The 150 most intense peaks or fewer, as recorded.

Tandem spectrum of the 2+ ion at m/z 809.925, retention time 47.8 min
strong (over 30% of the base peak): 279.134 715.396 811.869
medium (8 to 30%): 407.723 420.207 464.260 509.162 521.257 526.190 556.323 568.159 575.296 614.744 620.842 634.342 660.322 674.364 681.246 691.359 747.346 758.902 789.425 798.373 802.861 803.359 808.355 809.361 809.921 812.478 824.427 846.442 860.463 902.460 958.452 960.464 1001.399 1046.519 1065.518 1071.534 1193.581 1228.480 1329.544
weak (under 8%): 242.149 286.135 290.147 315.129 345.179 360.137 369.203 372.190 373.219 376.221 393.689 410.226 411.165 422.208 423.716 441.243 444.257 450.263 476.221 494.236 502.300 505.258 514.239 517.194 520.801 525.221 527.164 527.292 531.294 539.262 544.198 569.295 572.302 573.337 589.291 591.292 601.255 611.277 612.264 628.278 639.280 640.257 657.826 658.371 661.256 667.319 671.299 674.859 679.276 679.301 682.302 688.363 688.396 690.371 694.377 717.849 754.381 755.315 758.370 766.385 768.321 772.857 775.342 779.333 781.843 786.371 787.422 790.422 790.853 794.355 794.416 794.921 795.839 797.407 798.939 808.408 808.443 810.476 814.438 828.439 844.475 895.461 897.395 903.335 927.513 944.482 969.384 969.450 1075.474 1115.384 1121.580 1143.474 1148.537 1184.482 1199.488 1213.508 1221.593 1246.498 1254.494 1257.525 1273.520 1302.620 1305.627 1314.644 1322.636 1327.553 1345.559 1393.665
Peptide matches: {"IALQQYDVN(+0.98)AIVDR": "90%"}
Annotated peaks: y2 at 290.15, y3-NH3 at 372.19, y4 at 502.30, y5 at 573.34, y6 at 688.36, y8 at 902.46, b9 at 1046.52, y9 at 1065.52, y10 at 1193.58

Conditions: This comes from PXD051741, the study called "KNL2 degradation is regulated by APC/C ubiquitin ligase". organism=Arabidopsis thaliana. Experimental condition: extract: IgG bead affinity purification, in-gel tryptic digest. Protein digestion was performed with trypsin. The measurements were made on maXis.